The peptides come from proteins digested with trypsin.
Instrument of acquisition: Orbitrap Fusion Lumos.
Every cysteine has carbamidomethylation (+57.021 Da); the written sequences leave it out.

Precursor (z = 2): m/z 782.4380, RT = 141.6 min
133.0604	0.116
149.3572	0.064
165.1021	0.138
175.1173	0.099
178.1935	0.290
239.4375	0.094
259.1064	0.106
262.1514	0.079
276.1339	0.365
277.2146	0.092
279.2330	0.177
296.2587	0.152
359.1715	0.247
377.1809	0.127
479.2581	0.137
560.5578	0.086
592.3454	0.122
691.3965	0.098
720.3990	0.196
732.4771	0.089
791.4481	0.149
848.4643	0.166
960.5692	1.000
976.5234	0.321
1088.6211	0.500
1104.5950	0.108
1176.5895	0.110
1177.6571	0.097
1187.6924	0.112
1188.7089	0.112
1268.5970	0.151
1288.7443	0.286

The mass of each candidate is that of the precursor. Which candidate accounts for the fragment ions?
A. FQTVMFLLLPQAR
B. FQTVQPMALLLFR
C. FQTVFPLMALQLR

The peptide is FQTVQPMALLLFR (B). b and y ions matched to peaks: 6 for A, 8 for B and 6 for C.

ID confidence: almost certain
Fragment matches:
ion	m/z
y1	175.1173
b2-NH3	259.1064
b2	276.1339
b3-H2O	359.1715
b3	377.1809
y6	732.4771
y8	960.5692
y9	1088.6211
y10	1187.6924
y11	1288.7443